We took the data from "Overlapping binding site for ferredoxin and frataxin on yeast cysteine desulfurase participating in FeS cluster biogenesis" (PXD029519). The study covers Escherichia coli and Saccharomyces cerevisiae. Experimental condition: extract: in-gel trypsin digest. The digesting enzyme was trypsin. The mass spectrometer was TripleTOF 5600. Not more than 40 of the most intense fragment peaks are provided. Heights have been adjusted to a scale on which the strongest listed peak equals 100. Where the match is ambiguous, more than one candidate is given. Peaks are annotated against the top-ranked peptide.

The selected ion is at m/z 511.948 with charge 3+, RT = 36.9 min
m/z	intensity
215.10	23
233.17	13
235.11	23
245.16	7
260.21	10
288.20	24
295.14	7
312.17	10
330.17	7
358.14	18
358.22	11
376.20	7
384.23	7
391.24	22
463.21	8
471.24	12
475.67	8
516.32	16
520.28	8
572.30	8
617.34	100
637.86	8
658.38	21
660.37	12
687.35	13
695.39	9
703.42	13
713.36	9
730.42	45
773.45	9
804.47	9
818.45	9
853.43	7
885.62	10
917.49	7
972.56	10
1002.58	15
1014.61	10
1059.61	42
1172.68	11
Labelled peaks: 215.10: b2, 358.14: int PEM, 391.24: y3, 520.28: y4, 572.30: b9²⁺, 617.34: y5, 660.37: y10²⁺, 730.42: y6, 917.49: b7, 972.56: y7, 1172.68: y9
Suggested sequence: VDFLSK(+114.03)LPEMLK (prob. 90%)
Formula: C71H116N14O21S
Calculated mass: 1532.8160 Da
Share of listed intensity explained: 43%
Backbone bonds with an ion: 7 of 11
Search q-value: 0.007
Taxon: Schistosoma japonicum
Stretches of unproven order: V1-D2, L4-S5, M10-K12